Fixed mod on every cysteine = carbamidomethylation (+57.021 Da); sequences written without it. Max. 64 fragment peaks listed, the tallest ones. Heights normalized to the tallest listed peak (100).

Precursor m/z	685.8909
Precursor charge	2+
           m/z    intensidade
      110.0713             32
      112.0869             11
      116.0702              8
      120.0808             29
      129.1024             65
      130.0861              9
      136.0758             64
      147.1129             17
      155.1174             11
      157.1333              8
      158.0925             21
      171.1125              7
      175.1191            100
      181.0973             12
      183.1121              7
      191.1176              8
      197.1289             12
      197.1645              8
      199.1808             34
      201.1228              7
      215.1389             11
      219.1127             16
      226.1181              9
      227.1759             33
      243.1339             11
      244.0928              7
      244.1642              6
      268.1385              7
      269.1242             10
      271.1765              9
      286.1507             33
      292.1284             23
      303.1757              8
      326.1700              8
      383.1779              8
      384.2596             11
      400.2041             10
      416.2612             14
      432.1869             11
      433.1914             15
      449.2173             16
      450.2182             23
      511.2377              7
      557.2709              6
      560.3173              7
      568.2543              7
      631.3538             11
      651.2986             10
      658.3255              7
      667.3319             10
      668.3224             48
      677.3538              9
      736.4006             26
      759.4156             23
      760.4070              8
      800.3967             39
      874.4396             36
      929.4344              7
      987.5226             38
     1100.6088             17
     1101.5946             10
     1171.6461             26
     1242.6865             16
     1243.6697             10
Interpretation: KAALLDQALSNAR
Certainty: confident
PTMs: none | Theoretical neutral mass: 1369.7678 Da | Precursor mass error: -0.4 ppm | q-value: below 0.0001 | Observed mass: 1369.767 Da
Identified fragments: y1 175.12, y9 987.52, y8 874.44, y11 1171.65, y7 759.42, y1-NH3 158.09, y10 1100.61, y12 1242.69, imm. R-NH3 112.09, y6 631.35, b4 384.26, b3 271.18, b2-NH3 183.11, y5 560.32

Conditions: The sample originates from Homo sapiens. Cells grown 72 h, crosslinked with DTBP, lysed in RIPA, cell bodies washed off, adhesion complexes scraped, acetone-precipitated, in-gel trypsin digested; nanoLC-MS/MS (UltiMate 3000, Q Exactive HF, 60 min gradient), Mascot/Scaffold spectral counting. Experimental condition: material: integrin adhesion complexes from keratinocytes; time: 72 h culture; extract: DTBP-crosslinked integrin adhesion complex isolation, in-gel trypsin digestion. The enzyme used for digestion was trypsin. Instrument of acquisition: Q Exactive HF.